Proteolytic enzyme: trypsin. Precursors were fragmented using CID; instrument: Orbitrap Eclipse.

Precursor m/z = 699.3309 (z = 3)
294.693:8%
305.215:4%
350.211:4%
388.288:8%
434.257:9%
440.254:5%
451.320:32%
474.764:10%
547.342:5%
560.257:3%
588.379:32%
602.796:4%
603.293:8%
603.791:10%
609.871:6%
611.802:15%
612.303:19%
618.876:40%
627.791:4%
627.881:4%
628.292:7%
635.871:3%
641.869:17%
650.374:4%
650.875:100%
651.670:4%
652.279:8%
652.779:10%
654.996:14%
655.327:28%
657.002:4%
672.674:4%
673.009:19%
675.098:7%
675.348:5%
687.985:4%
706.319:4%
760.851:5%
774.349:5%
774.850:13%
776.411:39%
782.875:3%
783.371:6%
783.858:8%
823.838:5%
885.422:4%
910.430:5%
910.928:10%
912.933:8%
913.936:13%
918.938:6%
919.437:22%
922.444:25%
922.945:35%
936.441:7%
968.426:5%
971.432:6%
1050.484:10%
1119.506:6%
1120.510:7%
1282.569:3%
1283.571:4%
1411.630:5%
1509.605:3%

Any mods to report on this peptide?
Yes. The peptide carries the following: a TMTpro tag on the N-terminus, carbamidomethylation on C5, phosphorylation on S7 and a TMTpro tag on K11.

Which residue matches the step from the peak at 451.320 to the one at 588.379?
The separation is 137.059, consistent with histidine (H) at residue mass 137.059.

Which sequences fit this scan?
1. (tmtpro)-ELNDC(cam)NS(ph)YQHK(tmtpro) [0.99]

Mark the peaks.
294.693 -> y2++; 305.215 -> tag ion; 350.211 -> y3-NH3++; 434.257 -> b1+; 440.254 -> y4++; 451.320 -> y1+; 474.764 -> y5-H3PO4++; 547.342 -> b2+; 588.379 -> y2+; 611.802 -> y7-H3PO4++; 612.303 -> y7-H3PO4++ iso1; 652.279 -> y7-NH3++; 652.779 -> y7-NH3++ iso1; 774.349 -> b10-H3PO4++; 776.411 -> b4+; 782.875 -> y10-H3PO4++; 783.371 -> y10-H3PO4++ iso1; 936.441 -> b5+; 1050.484 -> b6+; 1119.506 -> b7-H3PO4+; 1120.510 -> b7-H3PO4+ iso1; 1282.569 -> b8-H3PO4+; 1283.571 -> b8-H3PO4+ iso1

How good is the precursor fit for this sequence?
The calculated value is m/z 699.3303, and the resulting error is +0.8 ppm.